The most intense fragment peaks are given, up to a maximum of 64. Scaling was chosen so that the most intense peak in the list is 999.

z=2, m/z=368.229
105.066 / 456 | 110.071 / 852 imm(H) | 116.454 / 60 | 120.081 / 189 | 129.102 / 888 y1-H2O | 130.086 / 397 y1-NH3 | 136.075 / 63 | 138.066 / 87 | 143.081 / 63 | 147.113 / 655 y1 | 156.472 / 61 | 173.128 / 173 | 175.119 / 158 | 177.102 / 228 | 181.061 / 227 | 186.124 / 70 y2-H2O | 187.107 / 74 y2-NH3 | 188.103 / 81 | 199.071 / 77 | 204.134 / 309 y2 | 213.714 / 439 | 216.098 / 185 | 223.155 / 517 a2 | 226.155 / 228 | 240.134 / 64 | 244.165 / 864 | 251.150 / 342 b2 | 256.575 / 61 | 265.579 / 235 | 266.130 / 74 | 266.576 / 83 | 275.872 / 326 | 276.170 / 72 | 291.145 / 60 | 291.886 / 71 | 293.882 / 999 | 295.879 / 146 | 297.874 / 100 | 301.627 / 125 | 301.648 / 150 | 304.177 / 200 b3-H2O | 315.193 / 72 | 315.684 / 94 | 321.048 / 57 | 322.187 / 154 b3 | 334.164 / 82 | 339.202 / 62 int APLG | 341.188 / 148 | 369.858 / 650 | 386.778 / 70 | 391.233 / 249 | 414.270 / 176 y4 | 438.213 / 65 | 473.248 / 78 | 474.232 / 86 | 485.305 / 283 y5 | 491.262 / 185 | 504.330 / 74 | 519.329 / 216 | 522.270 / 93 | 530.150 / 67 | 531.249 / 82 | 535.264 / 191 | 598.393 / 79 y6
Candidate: HIAPLGK (confidence 0.99)
Modified residues: none | Molecular formula: C34H58N10O8 | Theoretical neutral mass: 734.4439 Da | Share of listed intensity explained: 37% | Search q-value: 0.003 | Measured neutral mass: 734.443 Da | Stretches of unproven order: P4-L5

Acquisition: The peptides come from proteins digested with trypsin. Fragmentation was carried out by HCD, with Q Exactive HF-X as the instrument.